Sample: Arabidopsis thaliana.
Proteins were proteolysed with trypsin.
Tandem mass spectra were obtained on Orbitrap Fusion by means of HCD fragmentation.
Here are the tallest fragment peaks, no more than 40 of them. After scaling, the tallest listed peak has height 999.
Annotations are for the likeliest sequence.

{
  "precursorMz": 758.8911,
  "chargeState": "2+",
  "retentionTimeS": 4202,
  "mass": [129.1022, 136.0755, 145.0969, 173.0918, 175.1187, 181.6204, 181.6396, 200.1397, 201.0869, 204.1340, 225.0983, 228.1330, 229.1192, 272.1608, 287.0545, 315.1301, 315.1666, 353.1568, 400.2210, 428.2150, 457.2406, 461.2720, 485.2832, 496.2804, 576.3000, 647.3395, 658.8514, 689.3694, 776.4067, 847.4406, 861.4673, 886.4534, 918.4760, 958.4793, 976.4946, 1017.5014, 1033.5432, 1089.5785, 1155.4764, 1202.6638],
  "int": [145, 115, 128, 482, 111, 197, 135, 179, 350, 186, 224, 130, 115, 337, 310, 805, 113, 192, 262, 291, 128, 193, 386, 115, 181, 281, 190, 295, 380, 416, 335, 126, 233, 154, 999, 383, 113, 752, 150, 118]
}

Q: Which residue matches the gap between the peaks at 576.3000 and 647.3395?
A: Delta = 71.0395; match: alanine (A) (residue mass 71.0371).

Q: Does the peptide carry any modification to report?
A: Modifications to report: none.

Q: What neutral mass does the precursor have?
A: From (m/z − 1.00728) × 2 we get 1515.768 Da.

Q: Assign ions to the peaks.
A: 204.13: y2 | 461.27: y4 | 576.30: y5 | 647.34: y6 | 861.47: y8 | 976.49: y9 | 1089.58: y10 | 1202.66: y11 | 658.85: y12 2+ | 201.09: b2 | 315.13: b3 | 428.22: b4 | 129.10: y1-H2O | 315.17: y3-H2O | 958.48: y9-H2O | 173.09: a2 | 400.22: a4 | 200.14: int(NL-CO) | 228.13: int(NL) | 229.12: int(LD)

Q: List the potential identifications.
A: AENLLDTLADKEGK - 0.99

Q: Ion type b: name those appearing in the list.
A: b2, b3 and b4.